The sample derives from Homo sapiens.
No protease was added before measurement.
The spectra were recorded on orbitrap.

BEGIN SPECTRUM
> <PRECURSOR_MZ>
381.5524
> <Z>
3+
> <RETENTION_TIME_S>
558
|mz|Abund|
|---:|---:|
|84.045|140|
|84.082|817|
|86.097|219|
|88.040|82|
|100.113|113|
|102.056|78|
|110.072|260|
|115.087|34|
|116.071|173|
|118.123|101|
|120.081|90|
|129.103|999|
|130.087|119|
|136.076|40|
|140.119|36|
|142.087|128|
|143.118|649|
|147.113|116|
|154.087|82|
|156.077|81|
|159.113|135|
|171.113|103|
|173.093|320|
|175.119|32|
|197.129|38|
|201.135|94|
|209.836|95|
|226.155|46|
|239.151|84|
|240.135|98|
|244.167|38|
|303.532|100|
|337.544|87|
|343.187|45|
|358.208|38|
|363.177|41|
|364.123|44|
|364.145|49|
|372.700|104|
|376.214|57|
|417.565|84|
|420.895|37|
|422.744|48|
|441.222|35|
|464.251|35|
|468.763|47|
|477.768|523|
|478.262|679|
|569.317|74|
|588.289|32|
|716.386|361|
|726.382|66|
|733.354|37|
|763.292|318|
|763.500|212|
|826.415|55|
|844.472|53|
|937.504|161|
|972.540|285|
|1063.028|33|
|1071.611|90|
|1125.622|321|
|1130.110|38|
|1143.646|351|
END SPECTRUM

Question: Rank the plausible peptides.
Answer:
1. AVQKFHREK (prob. 0.99)

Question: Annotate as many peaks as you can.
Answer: imm. E-H2O (84.045), imm. K-NH3 (84.082), imm. E (102.056), imm. H (110.072), imm. F (120.081), y1-H2O (129.103), y1-NH3 (130.087), a2 (143.118), y1 (147.113), b2 (171.113), y6++ (422.744), y7-H2O++ (477.768), y7-NH3++ (478.262), y4 (569.317), y5 (716.386), y7 (972.540), y8 (1071.611)

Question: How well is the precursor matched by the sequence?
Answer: m/z calculated: 381.5525. Resulting error: -0.2 ppm.